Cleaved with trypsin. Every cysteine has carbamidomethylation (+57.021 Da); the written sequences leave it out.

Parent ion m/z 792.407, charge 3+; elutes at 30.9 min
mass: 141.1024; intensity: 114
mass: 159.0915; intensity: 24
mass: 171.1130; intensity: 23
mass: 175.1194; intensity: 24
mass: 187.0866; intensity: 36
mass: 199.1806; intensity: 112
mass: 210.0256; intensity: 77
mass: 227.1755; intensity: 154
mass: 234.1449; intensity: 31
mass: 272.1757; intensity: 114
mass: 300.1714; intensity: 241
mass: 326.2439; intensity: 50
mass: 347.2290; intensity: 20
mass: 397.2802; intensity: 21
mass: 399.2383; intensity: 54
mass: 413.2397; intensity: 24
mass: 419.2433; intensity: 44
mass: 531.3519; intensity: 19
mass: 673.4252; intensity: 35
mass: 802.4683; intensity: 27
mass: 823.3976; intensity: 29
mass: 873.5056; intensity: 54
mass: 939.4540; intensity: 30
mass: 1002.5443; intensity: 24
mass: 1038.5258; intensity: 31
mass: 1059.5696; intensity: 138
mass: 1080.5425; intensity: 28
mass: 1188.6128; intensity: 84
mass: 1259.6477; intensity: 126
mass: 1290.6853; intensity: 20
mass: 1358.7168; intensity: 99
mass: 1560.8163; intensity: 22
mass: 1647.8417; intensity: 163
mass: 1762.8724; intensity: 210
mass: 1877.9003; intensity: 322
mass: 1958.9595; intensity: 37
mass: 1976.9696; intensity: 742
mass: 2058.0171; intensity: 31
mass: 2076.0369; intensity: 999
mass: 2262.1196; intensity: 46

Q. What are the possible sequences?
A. LWVVDDSNRPIGTVSTTDLMR 99%

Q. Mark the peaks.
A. Imm-W 159.0915, IG internal 171.1130, y1+ 175.1194, a2+ 272.1757, b2+ 300.1714, b3+ 399.2383, y3+ 419.2433, y7+ 823.3976, y17++ 939.4540, y19++ 1038.5258, y10+ 1080.5425, y14+ 1560.8163, y15+ 1647.8417, y16+ 1762.8724, y17+ 1877.9003, y18-H2O+ 1958.9595, y18+ 1976.9696, y19-H2O+ 2058.0171, y19+ 2076.0369, y20+ 2262.1196

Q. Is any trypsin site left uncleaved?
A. None present.

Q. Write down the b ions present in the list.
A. b2 and b3.